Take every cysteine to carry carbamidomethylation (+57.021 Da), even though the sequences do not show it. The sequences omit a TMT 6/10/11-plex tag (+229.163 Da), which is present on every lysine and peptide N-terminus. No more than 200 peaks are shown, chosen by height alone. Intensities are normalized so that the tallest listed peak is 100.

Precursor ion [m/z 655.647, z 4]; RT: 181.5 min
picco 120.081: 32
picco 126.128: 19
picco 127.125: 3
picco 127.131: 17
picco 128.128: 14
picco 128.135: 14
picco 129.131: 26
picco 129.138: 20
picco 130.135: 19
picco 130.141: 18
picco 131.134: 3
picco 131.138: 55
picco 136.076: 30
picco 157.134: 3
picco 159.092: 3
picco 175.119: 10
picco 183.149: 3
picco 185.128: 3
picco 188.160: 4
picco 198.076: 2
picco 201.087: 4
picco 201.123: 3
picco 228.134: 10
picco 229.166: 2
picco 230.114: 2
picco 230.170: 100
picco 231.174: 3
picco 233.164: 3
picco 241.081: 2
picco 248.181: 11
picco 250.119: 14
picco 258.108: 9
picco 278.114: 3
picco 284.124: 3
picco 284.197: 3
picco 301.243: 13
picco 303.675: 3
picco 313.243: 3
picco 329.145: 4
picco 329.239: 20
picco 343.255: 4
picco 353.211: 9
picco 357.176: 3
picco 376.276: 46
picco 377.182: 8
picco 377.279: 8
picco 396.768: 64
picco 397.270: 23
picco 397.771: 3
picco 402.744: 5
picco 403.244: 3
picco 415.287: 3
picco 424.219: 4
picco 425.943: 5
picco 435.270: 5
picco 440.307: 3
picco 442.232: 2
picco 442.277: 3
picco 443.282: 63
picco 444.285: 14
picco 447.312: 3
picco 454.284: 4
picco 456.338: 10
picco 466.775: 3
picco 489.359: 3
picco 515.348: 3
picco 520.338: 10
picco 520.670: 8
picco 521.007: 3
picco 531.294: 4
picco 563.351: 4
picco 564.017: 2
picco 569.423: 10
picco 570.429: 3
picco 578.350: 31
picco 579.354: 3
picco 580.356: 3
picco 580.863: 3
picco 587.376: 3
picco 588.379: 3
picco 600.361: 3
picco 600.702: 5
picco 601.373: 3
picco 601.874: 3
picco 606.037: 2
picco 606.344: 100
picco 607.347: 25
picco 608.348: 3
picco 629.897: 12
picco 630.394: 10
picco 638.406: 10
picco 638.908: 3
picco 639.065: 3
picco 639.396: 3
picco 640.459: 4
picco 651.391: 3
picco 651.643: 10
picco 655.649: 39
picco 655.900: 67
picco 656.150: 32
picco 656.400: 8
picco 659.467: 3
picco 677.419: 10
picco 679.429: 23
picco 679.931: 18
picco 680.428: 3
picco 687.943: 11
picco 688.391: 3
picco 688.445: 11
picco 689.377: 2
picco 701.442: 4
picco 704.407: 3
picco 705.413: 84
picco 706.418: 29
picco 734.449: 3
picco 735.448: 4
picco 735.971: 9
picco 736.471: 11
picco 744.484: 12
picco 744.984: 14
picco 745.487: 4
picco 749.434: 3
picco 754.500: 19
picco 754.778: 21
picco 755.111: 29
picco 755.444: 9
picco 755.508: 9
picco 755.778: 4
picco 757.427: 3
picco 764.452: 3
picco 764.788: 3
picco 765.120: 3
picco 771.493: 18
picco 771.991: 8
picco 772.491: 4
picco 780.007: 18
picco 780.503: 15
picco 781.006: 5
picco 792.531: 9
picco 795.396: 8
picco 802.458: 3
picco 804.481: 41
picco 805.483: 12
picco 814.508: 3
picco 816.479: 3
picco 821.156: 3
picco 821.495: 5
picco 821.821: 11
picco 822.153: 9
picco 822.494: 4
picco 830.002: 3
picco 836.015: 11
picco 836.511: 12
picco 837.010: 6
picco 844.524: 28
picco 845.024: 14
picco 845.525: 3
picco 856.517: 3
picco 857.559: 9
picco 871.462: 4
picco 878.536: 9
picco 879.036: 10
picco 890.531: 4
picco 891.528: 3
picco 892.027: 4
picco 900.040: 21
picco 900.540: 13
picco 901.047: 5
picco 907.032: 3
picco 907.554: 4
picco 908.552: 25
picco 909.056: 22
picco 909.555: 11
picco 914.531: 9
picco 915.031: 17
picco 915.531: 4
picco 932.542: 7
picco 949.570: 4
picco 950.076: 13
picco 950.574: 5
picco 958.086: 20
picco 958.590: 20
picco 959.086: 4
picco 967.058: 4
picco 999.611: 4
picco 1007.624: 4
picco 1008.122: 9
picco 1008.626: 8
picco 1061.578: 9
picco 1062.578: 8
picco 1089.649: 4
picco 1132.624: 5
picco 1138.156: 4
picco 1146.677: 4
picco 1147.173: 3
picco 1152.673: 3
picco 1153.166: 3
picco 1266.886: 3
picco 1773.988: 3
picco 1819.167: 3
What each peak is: y1 +K at 376.276, y4 +IFR at 792.531, y4++ at 396.768, y5 +D at 907.554, y5++ at 454.284, y8++ +VIR at 638.406, y8+++ at 425.943, y9++ +V at 687.943, y10++ +I at 744.484, y11++ +A at 780.007, y11+++ at 520.338, y12++ +E at 844.524, y12+++ at 563.351, y13++ +Q at 908.552, y13+++ at 606.037, y14++ +V at 958.086, y14+++ at 639.065, y15++ +V at 1007.624, y17+++ +NY at 764.452, b1 +V at 329.239, b2 +N at 443.282, b3 +Y at 606.344, b4 +V at 705.413, b5 +V at 804.481, b6 +Q at 932.542, b7 +E at 1061.578, b8 +A at 1132.624, b14++ at 914.531, y2-NH3 at 515.348, y5-NH3 at 890.531, y7-NH3++ at 580.356, y8-NH3++ at 629.897, y9-NH3++ at 679.429, y10-NH3++ at 735.971, y11-NH3++ at 771.493, y12-NH3++ at 836.015, y13-NH3++ at 900.040, y14-NH3++ at 949.570, b4-NH3 at 688.391, a1 at 301.243, a2 at 415.287, a3 at 578.350, a4 at 677.419, parent-NH3++++ at 651.391, parent++++ at 655.649, int AI-CO at 157.134, int AI at 185.128, int EA at 201.087, int VQ at 228.134, int QE-CO at 230.114, int NY-CO at 250.119, int QE at 258.108, int NY at 278.114, int AIV at 284.197, int QEA at 329.145, int VQE at 357.176, int NYV at 377.182, int QEAI at 442.232, immonium F at 120.081, immonium Y at 136.076, tag ion at 230.170, reporter ion at 126.128, reporter ion at 127.125, reporter ion at 127.131, reporter ion at 128.128, reporter ion at 128.135, reporter ion at 129.131, reporter ion at 129.138, reporter ion at 130.135, reporter ion at 130.141, reporter ion at 131.134, reporter ion at 131.138, tag ion isotope at 231.174, y1 isotope at 377.279, y4++ isotope at 397.270, y4++ 2nd isotope at 397.771, b2 isotope at 444.285, y11+++ isotope at 520.670, y11+++ 2nd isotope at 521.007, a3 isotope at 579.354, y7-NH3++ isotope at 580.863, b3 isotope at 607.347, b3 2nd isotope at 608.348, y8-NH3++ isotope at 630.394, y8++ isotope at 638.908, y14+++ isotope at 639.396, parent-NH3++++ isotope at 651.643, parent++++ isotope at 655.900, parent++++ 2nd isotope at 656.150, parent++++ 3rd isotope at 656.400, y9-NH3++ isotope at 679.931, y9-NH3++ 2nd isotope at 680.428, y9++ isotope at 688.445, b4 isotope at 706.418, y10-NH3++ isotope at 736.471, y10++ isotope at 744.984, y10++ 2nd isotope at 745.487, y17+++ isotope at 764.788, y17+++ 2nd isotope at 765.120, y11-NH3++ isotope at 771.991, y11-NH3++ 2nd isotope at 772.491, y11++ isotope at 780.503, y11++ 2nd isotope at 781.006, b5 isotope at 805.483, y12-NH3++ isotope at 836.511, y12-NH3++ 2nd isotope at 837.010, y12++ isotope at 845.024, y12++ 2nd isotope at 845.525, y5-NH3 isotope at 891.528, y13-NH3++ isotope at 900.540, y13-NH3++ 2nd isotope at 901.047, y13++ isotope at 909.056, y13++ 2nd isotope at 909.555, b14++ isotope at 915.031, b14++ 2nd isotope at 915.531, y14++ isotope at 958.590, y14++ 2nd isotope at 959.086, b7 isotope at 1062.578
Candidate: VNYVVQEAIVVIRDIFRK, 0.99
Mods: only the fixed ones
Chemical formula: C116[13C]8H205N29[15N]2O30
Intensity explained: 80%
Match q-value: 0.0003
Source protein: AP-2 complex subunit beta (AP2B1, P63010)
Location: 403-420
Protein's organism: Homo sapiens
Neutral mass: 2618.559 Da
Order not shown by the fragments: V11-R13, I15-R17

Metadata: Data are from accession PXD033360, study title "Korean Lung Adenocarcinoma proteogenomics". Sample from Homo sapiens. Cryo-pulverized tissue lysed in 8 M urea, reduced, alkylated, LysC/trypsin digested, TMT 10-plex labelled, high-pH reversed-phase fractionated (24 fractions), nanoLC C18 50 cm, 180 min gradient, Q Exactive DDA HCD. Sample conditions: material: lung tissue; clinical group: never-smoker lung adenocarcinoma without EGFR or ALK alteration; extract: tryptic peptides, high-pH reversed-phase fraction, global proteome; fraction: 22. Digestion enzyme: trypsin. The spectra come from Q Exactive, and fragmentation was by HCD.